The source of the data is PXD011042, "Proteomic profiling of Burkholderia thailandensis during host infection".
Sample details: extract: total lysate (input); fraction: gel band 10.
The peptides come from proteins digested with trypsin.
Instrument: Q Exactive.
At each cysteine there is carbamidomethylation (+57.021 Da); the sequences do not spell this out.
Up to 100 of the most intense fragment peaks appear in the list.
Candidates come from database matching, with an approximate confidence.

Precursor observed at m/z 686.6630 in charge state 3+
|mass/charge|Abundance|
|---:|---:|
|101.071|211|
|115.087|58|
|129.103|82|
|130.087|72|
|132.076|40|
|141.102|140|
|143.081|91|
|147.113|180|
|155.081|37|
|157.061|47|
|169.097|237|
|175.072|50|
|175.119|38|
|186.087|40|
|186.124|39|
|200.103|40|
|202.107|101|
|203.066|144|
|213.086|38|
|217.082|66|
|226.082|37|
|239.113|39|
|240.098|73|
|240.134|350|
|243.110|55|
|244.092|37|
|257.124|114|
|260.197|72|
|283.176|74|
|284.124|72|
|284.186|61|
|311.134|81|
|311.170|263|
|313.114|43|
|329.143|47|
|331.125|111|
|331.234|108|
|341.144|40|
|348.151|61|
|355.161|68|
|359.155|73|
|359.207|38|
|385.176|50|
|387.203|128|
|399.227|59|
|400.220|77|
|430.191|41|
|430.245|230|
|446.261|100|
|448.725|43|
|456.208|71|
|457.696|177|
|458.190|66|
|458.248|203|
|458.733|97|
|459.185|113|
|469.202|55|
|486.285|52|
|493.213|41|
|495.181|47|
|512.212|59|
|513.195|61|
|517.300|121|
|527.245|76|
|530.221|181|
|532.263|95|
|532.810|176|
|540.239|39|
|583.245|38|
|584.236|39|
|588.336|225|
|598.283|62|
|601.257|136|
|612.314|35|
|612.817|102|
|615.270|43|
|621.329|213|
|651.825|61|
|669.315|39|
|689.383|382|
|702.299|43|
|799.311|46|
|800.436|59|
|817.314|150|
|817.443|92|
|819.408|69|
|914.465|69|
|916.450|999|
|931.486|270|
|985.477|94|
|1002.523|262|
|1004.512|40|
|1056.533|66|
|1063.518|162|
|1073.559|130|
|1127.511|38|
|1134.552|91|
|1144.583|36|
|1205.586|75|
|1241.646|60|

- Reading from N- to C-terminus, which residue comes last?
  K, lysine.

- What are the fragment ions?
  147.11 (y1+ +K), 260.20 (y2+ +I), 331.23 (y3+ +A), 446.26 (y4+ +D), 517.30 (y5+ +A), 588.34 (y6+ +A), 689.38 (y7+ +T), 817.44 (y8+ +Q), 931.49 (y9+ +N), 1002.52 (y10+ +A), 1073.56 (y11+ +A), 1241.65 (y13+ +PA), 621.33 (y13++), 203.07 (b2+ +SD), 331.13 (b3+ +Q), 459.19 (b4+ +Q), 530.22 (b5+ +A), 601.26 (b6+ +A), 702.30 (b7+ +T), 129.10 (y1-H2O+), 130.09 (y1-NH3+), 400.22 (y8-H2O++), 914.47 (y9-NH3+), 1056.53 (y11-NH3+), 612.82 (y13-NH3++), 313.11 (b3-H2O+), 512.21 (b5-H2O+), 513.20 (b5-NH3+), 583.25 (b6-H2O+), 584.24 (b6-NH3+), 175.07 (a2+), 240.13 (internal-PAA), 257.12 (internal-AAN), 284.12 (internal-DPA), 311.17 (internal-PAAA), 329.14 (internal-AADA), 355.16 (internal-DPAA), 359.16 (internal-AATD), 101.07 (Q immonium)

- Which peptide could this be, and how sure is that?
  SDQQAATDPAAANQTAADAIK
Confidence: confident
Also possible: none

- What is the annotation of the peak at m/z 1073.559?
  You are looking at y11+ at m/z 1073.559, which corresponds to the last 11 residues (AANQTAADAIK), charge 1+.